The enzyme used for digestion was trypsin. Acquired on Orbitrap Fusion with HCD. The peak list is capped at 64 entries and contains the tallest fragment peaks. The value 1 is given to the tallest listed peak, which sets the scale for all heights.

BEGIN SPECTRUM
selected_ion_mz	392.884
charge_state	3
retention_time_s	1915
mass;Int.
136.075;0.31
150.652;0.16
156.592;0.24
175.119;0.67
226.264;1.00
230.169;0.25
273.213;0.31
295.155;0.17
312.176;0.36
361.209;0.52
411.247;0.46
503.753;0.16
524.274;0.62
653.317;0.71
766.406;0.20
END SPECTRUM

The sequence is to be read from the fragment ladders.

The precursor at m/z 392.884, charge 3+, has a neutral mass of 1175.630 Da.

y series (read from the C-terminus; start 19.018, water plus a proton):
y1 175.119: +156.101 = R
y2 312.176: +137.057 = H
y3 411.247: +99.071 = V
Between the last y ion and the whole peptide (MH+): 765.39 = an unread stretch

The b ions, taken from the N-terminus, build up from a proton (1.007):
b1 361.209: +360.202 = M with the terminal +229.16
b2 524.274: +163.065 = Y
b3 653.317: +129.043 = E
b4 766.406: +113.089 = L/I
Interval from the last b ion to the full peptide (MH+ less H2O): 392.22 = an unread stretch

Matched peptide: (tmt)-MYELVHR. Calculated mass: 1175.632 Da. Caveat: nothing in these steps tells L from I.

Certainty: 99%
Fragment assignments: 175.119 -> y1 | 312.176 -> y2 | 156.592 -> y2++ | 411.247 -> y3 | 361.209 -> b1 | 524.274 -> b2 | 653.317 -> b3 | 766.406 -> b4 | 295.155 -> y2-NH3 | 136.075 -> immonium Y | 230.169 -> intact tag